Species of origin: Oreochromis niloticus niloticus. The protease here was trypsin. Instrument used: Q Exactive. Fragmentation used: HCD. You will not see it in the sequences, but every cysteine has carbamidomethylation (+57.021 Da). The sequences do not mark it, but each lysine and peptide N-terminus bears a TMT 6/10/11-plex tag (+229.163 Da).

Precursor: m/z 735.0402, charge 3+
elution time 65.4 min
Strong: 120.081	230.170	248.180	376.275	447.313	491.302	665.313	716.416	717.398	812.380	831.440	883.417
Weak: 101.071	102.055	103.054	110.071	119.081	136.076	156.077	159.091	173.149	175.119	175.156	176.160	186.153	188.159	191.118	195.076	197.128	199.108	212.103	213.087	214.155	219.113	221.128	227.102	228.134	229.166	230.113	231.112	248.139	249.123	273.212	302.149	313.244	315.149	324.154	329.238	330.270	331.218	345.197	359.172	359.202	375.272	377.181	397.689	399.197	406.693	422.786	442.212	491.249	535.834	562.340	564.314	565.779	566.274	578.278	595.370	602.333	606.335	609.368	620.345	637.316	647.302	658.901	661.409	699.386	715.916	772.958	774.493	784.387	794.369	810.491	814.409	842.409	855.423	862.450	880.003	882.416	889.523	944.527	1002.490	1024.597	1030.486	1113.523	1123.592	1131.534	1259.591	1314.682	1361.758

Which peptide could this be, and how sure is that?
TCSSFAFTQINPEDK
Match confidence: confident, 99%

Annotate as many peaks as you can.
101.07,imm(Q)
102.06,imm(E)
120.08,imm(F)
191.12,internal FA-CO
199.11,internal PE-CO
212.10,internal NP
219.11,internal FA
221.13,internal FT-CO
227.10,internal PE
228.13,internal IN
230.11,internal TQ
230.17,intact tag
231.11,internal FT-H2O
249.12,internal FT
331.22,b1
359.17,internal FTQ-H2O
359.20,y4²⁺
376.28,y1
377.18,internal FTQ
491.25,b2
491.30,y2
578.28,b3
602.33,y3-H2O
620.35,y3
637.32,a4
647.30,b4-H2O
665.31,b4
699.39,y4-H2O
717.40,y4
784.39,a5
794.37,b5-H2O
812.38,b5
814.41,y5-NH3
831.44,y5
855.42,a6
883.42,b6
944.53,y6
1002.49,a7
1030.49,b7
1113.52,b8-H2O
1131.53,b8
1259.59,b9

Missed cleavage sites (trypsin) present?
None.